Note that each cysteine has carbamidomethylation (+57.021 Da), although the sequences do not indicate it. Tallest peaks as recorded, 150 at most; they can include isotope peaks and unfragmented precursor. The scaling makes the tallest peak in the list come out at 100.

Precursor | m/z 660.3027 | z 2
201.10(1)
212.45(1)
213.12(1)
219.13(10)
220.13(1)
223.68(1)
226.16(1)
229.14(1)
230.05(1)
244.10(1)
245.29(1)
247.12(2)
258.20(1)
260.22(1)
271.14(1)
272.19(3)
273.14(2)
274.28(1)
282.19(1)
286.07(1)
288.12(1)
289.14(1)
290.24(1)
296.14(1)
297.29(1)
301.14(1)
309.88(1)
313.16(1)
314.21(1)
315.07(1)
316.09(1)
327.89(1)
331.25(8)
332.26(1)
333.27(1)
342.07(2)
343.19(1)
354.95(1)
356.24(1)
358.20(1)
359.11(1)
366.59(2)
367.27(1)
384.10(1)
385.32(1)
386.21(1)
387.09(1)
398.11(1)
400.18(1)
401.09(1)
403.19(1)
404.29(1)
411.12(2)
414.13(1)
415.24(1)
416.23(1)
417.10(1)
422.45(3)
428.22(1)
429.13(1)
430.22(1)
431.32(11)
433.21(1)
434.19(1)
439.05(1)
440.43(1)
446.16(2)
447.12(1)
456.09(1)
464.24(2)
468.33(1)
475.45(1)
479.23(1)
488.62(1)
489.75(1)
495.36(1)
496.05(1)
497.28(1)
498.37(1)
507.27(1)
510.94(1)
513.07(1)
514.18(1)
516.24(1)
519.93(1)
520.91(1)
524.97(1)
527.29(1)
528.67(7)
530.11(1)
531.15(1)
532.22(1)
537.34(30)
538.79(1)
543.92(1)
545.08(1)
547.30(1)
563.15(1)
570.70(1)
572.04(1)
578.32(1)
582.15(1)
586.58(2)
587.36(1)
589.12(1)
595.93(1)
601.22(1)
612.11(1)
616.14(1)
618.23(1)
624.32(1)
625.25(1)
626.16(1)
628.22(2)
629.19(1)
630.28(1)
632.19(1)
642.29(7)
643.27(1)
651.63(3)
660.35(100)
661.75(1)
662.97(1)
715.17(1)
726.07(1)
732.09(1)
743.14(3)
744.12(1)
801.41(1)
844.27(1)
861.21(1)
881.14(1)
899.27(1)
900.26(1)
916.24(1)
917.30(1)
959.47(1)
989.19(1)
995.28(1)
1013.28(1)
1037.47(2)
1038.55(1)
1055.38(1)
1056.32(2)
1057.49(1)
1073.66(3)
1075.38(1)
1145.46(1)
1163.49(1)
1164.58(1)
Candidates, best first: {"FVPDENGDDRR": "almost certain"}
Mods: none | Chemical formula: C54H82N18O21 | Monoisotopic mass: 1318.5902 Da | Share of listed intensity explained: 29% | Source protein: Glutamate synthase [NADPH] large chain (gltA, P39812) | Protein positions: 905-915 | Taxon: Bacillus subtilis | Observed mass: 1318.591 Da
Peak annotations:
* 537.34 = y9 2+
* 431.32 = y7 2+
* 219.13 = a2
* 331.25 = y2
* 651.63 = precursor-H2O 2+
* 1073.66 = y9
* 422.45 = y7-H2O 2+
* 446.16 = y3
* 1056.32 = y9-NH3
* 247.12 = b2
* 313.16 = y2-H2O
* 428.22 = y3-H2O
* 1055.38 = y9-H2O
* 959.47 = y8-NH3
* 844.27 = y7-NH3
* 1057.49 = y9-NH3 iso1
* 447.12 = y3 iso1

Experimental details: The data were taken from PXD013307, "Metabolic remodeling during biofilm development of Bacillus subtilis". Organism(s): Bacillus subtilis subsp. subtilis NCIB 3610 = ATCC 6051 = DSM 10. Recorded for this sample: strain: NCIB 3610; material: pellicle biofilm cells; time: 28 h. Proteins were subjected to digestion with trypsin. Fragmentation: HCD. MS2 resolution: low (0.5 m/z tolerance).